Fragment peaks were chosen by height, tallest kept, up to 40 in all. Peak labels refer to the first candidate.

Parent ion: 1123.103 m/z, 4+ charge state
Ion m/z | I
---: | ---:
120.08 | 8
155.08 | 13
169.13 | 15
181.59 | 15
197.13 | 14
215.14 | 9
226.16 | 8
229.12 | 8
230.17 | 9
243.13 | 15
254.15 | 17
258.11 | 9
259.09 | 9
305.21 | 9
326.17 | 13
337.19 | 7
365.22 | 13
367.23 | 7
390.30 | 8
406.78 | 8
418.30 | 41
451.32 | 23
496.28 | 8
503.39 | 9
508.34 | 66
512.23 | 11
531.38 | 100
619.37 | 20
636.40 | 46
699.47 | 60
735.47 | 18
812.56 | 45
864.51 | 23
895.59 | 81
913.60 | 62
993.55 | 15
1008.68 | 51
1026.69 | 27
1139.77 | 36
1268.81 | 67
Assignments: 120.08 = Imm-F | 155.08 = int PG | 169.13 = int PV-CO | 197.13 = int PV | 215.14 = int IT | 229.12 = int VE | 243.13 = int LE | 254.15 = int PGV | 258.11 = int GEA | 259.09 = int EE | 305.21 = whole tag | 326.17 = int EPV | 367.23 = int PGVI | 390.30 = a1 | 418.30 = b1 | 451.32 = y1 | 496.28 = int PGVIE | 503.39 = a2 | 508.34 = y2 | 512.23 = int PVEGE | 531.38 = b2 | 619.37 = y3-NH3 | 636.40 = y3 | 699.47 = b4 | 735.47 = y4 | 812.56 = b5 | 864.51 = y5 | 895.59 = b6-H2O | 913.60 = b6 | 993.55 = y6 | 1008.68 = b7-H2O | 1026.69 = b7 | 1139.77 = b8 | 1268.81 = b9
Ranking: {"[TMTpro]-LLPAITLLEPVEGEAAEELSQC[Carbamidomethyl]FSPGVIEVEEVQGK[TMTpro]": "fairly high, 90%"}
Modified residues: a TMTpro tag on the N-terminus, carbamidomethylation on C22 and a TMTpro tag on K36; Elemental formula: C188[13C]14H328N42[15N]4O65S; Explained intensity: 94%

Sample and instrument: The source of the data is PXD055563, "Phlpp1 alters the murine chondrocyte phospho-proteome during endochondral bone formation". The sample was sourced from Mus musculus. Sample details: material: chondrocytes; extract: total protein (unenriched); fraction: 06. Digestion was done with trypsin. The instrument in this experiment was Orbitrap Fusion Lumos.